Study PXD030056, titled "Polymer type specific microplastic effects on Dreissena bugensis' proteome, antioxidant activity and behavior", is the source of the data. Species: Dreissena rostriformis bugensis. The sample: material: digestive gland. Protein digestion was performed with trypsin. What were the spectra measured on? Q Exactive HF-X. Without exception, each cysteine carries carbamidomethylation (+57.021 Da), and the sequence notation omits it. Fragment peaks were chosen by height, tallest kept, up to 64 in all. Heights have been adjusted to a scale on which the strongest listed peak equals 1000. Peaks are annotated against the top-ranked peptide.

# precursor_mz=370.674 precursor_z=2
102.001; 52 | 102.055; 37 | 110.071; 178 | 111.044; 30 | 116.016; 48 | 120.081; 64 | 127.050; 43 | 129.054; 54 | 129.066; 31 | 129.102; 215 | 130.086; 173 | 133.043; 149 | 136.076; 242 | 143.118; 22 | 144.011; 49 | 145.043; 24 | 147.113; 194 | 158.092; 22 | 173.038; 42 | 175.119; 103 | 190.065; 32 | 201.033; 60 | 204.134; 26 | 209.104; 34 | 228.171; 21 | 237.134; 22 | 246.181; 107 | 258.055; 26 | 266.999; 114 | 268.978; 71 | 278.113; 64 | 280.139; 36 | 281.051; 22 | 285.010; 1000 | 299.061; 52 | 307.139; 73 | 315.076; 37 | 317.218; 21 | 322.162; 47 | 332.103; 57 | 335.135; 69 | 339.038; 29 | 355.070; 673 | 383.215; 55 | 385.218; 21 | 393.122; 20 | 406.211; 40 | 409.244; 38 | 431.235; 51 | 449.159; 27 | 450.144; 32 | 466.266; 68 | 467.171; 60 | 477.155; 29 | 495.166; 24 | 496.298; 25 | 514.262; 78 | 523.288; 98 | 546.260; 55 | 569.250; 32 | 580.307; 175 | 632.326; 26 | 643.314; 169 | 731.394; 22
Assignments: [(147.113, "y1+"), (246.181, "y2+"), (409.244, "y3+"), (466.266, "y4+"), (523.288, "y5+"), (580.307, "y6+"), (332.103, "b4+"), (495.166, "b5+"), (129.102, "y1-H2O+"), (130.086, "y1-NH3+"), (228.171, "y2-H2O+"), (477.155, "b5-H2O+"), (133.043, "a1+"), (190.065, "a2+"), (467.171, "a5+"), (278.113, "internal-GGY"), (335.135, "internal-GGGY"), (136.076, "Imm-Y")]
Top hit: CGGGYVK (secure, 99%)
Modifications: only the fixed ones | Chemical formula: C31H49N9O10S | Monoisotopic mass: 739.3323 Da | Matched intensity: 32% | Bonds covered: 6 of 6 | Source protein: Calreticulin (DPMN_030533, A0A9D4RI67) | Order taken from the database: none